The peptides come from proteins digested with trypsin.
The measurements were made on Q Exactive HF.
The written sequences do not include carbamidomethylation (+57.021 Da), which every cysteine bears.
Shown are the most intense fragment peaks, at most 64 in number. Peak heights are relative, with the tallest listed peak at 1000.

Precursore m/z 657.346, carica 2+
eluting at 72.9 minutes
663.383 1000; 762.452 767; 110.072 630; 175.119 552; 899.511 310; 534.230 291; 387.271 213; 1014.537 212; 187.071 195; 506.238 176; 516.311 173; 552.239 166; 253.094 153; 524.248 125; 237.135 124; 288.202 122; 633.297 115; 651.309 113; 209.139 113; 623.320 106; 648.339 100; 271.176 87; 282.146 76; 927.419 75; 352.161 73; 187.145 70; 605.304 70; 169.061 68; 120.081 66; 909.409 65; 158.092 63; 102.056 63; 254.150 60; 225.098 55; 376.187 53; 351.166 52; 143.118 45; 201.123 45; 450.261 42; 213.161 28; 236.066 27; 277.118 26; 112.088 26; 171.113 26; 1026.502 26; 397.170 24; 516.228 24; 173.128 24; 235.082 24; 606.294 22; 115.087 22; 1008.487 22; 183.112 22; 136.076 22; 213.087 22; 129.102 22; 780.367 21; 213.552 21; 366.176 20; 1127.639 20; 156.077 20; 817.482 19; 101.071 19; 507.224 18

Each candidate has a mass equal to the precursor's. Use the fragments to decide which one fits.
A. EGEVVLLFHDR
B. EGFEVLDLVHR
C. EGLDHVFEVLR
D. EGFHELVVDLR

C, which is EGLDHVFEVLR. Matched b and y ions per candidate: 5 for A, 3 for B, 14 for C and 5 for D.

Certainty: 99%
Annotated peaks: {"102.056": "a1", "110.072": "immonium H", "112.088": "immonium R-NH3", "120.081": "immonium F", "143.118": "internal-GL-CO", "158.092": "y1-NH3", "169.061": "b2-H2O", "171.113": "internal-GL", "175.119": "y1", "187.071": "b2", "209.139": "internal-HV-CO", "213.161": "internal-VL", "225.098": "internal-DH-CO", "237.135": "internal-HV", "253.094": "internal-DH", "271.176": "y2-NH3", "277.118": "internal-FE", "282.146": "b3-H2O", "288.202": "y2", "352.161": "internal-DHV", "366.176": "internal-LDH", "376.187": "internal-VFE", "387.271": "y3", "397.170": "b4-H2O", "450.261": "y7++", "516.311": "y4", "524.248": "a5", "534.230": "b5-H2O", "552.239": "b5", "633.297": "b6-H2O", "648.339": "prec-H2O++", "651.309": "b6", "663.383": "y5", "762.452": "y6", "780.367": "b7-H2O", "899.511": "y7", "909.409": "b8-H2O", "927.419": "b8", "1008.487": "b9-H2O", "1014.537": "y8", "1026.502": "b9"}